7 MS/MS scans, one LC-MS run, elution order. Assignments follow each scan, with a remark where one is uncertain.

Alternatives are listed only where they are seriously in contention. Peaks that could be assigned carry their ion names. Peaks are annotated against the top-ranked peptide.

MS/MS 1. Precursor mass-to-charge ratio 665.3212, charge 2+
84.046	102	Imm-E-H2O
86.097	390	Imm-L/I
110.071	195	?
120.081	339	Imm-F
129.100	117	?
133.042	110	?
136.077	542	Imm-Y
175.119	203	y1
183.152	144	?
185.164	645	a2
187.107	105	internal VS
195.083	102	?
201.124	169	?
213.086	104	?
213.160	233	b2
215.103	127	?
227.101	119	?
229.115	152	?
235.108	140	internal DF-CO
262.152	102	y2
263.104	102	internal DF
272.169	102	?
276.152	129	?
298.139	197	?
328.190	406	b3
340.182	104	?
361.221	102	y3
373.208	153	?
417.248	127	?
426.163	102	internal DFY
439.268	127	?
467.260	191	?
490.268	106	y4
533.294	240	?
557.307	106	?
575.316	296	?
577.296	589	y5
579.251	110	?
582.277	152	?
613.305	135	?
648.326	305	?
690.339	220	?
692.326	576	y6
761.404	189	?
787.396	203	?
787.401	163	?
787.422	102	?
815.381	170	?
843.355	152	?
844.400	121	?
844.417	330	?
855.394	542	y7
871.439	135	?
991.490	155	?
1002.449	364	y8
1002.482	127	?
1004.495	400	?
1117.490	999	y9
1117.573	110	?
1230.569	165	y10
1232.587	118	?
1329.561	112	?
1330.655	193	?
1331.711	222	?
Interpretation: VLDFYDSEVSR
ID confidence: 99%
Mods: none | Measured neutral mass: 1328.628 Da

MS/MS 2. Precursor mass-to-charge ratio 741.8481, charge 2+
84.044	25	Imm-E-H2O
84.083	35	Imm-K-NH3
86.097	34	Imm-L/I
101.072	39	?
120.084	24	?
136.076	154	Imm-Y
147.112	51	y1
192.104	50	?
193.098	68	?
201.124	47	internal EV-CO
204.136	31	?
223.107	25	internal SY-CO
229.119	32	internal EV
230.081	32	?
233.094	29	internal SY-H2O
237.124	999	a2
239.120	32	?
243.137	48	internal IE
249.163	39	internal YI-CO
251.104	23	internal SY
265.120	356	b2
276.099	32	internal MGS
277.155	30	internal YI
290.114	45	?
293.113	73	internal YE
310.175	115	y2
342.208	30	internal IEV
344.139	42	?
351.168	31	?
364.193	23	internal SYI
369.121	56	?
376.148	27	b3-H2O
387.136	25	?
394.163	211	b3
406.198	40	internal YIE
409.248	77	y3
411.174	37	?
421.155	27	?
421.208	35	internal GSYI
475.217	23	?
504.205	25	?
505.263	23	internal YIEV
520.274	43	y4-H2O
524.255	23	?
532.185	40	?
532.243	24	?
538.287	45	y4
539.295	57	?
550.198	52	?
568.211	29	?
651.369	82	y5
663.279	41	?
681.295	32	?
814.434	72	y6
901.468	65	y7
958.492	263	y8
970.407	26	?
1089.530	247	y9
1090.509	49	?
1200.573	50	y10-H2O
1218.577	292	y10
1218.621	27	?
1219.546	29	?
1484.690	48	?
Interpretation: TYEMGSYIEVYK
ID confidence: 99%
Mods: none | Measured neutral mass: 1481.682 Da

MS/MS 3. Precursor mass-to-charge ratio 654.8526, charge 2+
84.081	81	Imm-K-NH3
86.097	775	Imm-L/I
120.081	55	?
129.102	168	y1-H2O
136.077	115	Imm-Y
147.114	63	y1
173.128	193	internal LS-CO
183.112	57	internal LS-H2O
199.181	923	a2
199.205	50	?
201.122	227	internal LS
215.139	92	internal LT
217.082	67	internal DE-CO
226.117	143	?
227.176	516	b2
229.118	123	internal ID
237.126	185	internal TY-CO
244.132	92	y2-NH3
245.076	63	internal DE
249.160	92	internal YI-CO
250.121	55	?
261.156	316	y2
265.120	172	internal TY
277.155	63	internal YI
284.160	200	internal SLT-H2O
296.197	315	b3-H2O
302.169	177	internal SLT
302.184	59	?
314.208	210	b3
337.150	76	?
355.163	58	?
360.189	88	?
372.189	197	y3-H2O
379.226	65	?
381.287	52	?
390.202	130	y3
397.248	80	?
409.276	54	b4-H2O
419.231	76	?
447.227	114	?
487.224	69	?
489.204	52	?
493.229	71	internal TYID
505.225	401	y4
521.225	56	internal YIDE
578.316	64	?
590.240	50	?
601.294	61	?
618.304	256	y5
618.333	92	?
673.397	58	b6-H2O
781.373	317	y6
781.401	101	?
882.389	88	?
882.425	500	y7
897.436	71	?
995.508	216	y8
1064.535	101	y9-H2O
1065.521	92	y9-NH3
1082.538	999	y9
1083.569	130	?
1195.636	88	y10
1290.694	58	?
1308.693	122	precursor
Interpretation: LLSLTYIDENK
ID confidence: 99%
Mods: none | Measured neutral mass: 1307.691 Da

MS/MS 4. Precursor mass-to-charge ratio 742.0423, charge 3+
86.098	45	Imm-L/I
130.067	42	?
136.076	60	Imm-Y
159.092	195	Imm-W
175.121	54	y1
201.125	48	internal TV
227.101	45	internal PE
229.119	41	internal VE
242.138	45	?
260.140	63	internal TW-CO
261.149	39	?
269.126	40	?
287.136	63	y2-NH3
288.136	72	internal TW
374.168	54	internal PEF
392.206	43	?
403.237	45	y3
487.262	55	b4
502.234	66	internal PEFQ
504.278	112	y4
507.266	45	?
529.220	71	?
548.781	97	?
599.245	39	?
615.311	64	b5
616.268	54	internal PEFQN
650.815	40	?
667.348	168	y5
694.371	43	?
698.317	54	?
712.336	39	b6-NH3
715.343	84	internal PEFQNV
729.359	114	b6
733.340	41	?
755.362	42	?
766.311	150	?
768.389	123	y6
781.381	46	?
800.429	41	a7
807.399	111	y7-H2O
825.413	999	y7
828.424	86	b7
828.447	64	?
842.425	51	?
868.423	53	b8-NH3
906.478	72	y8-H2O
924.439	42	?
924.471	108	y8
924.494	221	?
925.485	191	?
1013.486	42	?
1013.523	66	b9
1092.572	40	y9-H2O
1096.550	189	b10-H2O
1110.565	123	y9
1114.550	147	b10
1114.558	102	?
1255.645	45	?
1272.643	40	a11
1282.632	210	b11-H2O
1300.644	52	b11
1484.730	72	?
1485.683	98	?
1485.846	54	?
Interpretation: IPEFQNVGQTWVGTYTVER
ID confidence: 99%
Mods: none | Measured neutral mass: 2223.105 Da

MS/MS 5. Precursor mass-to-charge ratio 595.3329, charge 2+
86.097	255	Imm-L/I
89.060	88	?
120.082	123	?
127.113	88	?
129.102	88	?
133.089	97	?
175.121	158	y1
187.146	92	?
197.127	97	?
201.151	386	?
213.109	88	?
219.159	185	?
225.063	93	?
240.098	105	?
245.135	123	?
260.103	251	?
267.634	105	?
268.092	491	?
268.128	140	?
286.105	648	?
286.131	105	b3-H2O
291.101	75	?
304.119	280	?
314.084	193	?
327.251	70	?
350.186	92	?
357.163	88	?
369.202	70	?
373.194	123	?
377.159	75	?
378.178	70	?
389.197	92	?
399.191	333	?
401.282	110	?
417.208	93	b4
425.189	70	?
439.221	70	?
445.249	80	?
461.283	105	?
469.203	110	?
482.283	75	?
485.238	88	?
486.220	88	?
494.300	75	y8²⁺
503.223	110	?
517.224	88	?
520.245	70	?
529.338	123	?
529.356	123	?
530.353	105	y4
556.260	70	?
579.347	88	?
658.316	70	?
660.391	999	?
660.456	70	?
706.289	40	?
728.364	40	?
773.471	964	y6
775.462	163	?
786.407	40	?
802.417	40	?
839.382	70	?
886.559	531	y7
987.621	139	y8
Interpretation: MATLDKLIER
ID confidence: 90%
Mods: none | Measured neutral mass: 1188.651 Da

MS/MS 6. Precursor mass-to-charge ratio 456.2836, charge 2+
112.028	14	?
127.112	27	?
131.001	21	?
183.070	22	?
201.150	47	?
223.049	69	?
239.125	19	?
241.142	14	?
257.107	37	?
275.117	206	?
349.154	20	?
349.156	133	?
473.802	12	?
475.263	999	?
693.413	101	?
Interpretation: unknown
Measured neutral mass: 910.553 Da

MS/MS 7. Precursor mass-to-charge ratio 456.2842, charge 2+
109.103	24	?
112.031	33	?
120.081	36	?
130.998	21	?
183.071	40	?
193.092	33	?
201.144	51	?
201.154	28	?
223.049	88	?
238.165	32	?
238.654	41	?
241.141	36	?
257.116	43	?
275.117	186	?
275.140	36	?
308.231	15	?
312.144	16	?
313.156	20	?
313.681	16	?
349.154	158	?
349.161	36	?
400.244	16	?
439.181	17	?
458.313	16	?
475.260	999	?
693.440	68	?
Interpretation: unidentified
Measured neutral mass: 910.554 Da

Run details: This one is from Schistosoma haematobium. First in-depth proteomic characterisation of Schistosoma haematobium extracts that interact with the host: adult excretory/secretory products, adult tegument, egg excretory/secretory products and soluble egg antigens. Adult ES, tegument and egg ES were fractionated by OFFGEL electrophoresis into 24 fractions per replicate, while soluble egg antigen samples were digested in solution; numbers of replicates differ between extracts. Digestion of the proteins employed trypsin. The mass spectrometer used for acquisition was TripleTOF 5600.